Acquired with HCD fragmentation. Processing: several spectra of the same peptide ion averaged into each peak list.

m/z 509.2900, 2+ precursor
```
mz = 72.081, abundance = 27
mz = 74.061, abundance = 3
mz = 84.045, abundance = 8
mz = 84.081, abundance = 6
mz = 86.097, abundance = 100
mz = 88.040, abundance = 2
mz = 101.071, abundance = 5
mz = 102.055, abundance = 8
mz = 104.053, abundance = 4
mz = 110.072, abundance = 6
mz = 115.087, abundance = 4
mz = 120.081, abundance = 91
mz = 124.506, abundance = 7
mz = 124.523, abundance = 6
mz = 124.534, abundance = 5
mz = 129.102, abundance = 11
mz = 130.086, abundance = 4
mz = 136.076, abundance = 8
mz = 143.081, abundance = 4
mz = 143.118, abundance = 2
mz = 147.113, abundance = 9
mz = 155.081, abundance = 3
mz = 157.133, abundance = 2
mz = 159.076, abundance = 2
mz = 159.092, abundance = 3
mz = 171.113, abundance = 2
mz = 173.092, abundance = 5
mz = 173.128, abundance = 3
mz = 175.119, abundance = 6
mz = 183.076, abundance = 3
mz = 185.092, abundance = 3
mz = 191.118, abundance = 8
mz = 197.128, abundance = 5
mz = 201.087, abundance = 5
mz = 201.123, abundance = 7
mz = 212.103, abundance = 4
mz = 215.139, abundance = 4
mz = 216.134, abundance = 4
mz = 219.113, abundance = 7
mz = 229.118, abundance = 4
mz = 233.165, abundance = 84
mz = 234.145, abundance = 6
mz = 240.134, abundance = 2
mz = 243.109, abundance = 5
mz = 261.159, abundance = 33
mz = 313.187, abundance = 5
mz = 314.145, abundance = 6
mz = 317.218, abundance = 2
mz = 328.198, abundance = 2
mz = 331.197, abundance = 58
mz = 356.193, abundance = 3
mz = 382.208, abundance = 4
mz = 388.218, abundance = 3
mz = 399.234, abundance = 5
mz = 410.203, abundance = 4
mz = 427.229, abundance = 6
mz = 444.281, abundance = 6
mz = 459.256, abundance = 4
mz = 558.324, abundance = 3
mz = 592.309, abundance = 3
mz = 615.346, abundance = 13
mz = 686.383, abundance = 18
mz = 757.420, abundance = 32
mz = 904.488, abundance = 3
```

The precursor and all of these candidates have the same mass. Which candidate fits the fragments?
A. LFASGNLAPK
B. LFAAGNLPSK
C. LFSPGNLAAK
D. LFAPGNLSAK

B
In terms of matched b and y ions, the counts are 5 for A, 10 for B, 4 for C and 5 for D.

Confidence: near certain
Peak labels:
147.113: y1
234.145: y2
331.197: y3
444.281: y4
558.324: y5
615.346: y6
686.383: y7
757.420: y8
904.488: y9
261.159: b2
129.102: y1-H2O
130.086: y1-NH3
216.134: y2-H2O
313.187: y3-H2O
233.165: a2
115.087: internal AA-CO
143.081: internal AA
185.092: internal PS
191.118: internal FA-CO
219.113: internal FA
243.109: internal AGN
314.145: internal AAGN
356.193: internal AGNL
382.208: internal GNLP
84.081: imm(K-NH3)
86.097: imm(L/I)
120.081: imm(F)